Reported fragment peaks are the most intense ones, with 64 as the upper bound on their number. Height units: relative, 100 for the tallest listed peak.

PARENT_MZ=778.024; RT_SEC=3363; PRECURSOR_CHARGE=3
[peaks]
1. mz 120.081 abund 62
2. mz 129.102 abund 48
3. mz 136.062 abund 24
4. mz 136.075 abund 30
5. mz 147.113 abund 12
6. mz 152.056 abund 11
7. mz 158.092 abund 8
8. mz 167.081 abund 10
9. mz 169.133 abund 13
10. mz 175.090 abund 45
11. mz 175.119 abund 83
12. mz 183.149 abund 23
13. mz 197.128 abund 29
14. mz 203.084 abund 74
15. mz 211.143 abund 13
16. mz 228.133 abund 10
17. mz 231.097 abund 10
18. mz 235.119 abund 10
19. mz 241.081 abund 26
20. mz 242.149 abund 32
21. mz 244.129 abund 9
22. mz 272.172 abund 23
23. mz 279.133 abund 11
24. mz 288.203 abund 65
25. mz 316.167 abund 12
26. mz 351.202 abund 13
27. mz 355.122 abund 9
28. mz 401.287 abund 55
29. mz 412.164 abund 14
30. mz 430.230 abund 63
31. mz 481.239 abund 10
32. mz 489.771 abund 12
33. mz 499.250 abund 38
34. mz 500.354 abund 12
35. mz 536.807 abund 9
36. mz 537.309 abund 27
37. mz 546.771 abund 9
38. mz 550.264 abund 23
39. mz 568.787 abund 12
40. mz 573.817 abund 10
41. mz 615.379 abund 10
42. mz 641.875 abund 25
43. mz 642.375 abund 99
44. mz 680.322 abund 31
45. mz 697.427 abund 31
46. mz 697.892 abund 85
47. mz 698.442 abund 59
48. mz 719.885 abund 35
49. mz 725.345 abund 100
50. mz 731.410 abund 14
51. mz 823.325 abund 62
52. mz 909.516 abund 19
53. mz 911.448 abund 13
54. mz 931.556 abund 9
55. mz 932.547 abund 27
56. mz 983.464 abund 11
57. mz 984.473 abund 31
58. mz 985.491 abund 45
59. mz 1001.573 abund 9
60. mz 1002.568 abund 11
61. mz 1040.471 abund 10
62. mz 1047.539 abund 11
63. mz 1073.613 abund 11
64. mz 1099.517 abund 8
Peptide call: MAIQVDKFNFESVPES(ph)PGEK
Confidence: very likely
Elemental formula: C100H155N24O36PS; Calculated monoisotopic mass: 2331.0494 Da; Intensity explained: 32%; Backbone bonds with an ion: 6 of 19; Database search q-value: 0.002; From protein: Trafficking protein particle complex subunit 9 (Trappc9, Q3U0M1)
Peak annotations: imm(F) (120.081); y_1-H2O (129.102); y_1 (147.113); a_2 (175.090); b_2 (203.084); b_3 (316.167); y_6-NH3^2+ (355.122); y_7^2+ (412.164); y_4 (430.230); y_5-H3PO4 (499.250); y_7-H3PO4 (725.345); y_7 (823.325); y_9-H3PO4 (911.448); y_10-H3PO4 (1040.471); b_9 (1047.539)

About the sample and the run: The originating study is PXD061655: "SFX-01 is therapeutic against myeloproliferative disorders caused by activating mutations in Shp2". Derived from Mus musculus. The sample: material: CD11b+ myeloid bone marrow cells; genotype: Ptpn11 D61G heterozygous; time: 2 h; medium: serum-free medium; extract: TiO2-enriched phosphopeptides. The sample was digested using trypsin. Mass spectrometer used: Q Exactive.